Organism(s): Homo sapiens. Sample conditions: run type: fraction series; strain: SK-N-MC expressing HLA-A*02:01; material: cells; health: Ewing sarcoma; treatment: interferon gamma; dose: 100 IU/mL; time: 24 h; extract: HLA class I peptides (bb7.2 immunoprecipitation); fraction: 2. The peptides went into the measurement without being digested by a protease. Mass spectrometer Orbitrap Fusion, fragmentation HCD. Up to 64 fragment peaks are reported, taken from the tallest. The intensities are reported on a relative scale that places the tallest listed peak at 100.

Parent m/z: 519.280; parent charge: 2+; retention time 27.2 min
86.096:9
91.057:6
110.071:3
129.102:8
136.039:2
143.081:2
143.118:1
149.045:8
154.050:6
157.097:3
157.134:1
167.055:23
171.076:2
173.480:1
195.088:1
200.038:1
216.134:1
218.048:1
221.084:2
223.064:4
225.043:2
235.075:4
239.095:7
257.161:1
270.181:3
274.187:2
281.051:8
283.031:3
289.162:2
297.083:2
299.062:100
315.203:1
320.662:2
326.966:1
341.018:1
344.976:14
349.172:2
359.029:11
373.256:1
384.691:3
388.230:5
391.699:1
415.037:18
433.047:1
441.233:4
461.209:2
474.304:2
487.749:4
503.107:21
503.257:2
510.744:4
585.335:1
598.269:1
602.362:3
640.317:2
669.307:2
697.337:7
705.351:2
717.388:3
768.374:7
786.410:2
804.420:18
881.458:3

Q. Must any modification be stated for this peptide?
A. No, nothing to report.

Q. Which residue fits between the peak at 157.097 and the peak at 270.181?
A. The gap comes to 113.084. The residue that fits is leucine or isoleucine (L/I), residue mass 113.084.

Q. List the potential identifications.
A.
- GVLAGHDNRV (99%)

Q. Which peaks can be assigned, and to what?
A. 86.10 (imm L/I), 129.10 (a2), 697.34 (y6), 768.37 (y7), 388.23 (y3), 441.23 (y8²⁺), 110.07 (imm H), 157.10 (b2), 384.69 (y7²⁺), 270.18 (b3), 881.46 (y8), 274.19 (y2), 503.26 (y4), 320.66 (y5²⁺), 349.17 (y6²⁺), 640.32 (y5), 257.16 (y2-NH3)
Probably mixed in: SM(+15.99)SDQTVRV, charge 2, m/z 519.75; its peaks: 235.08 (b2), 373.26 (y3), 474.30 (y4), 602.36 (y5), 717.39 (y6), 804.42 (y7)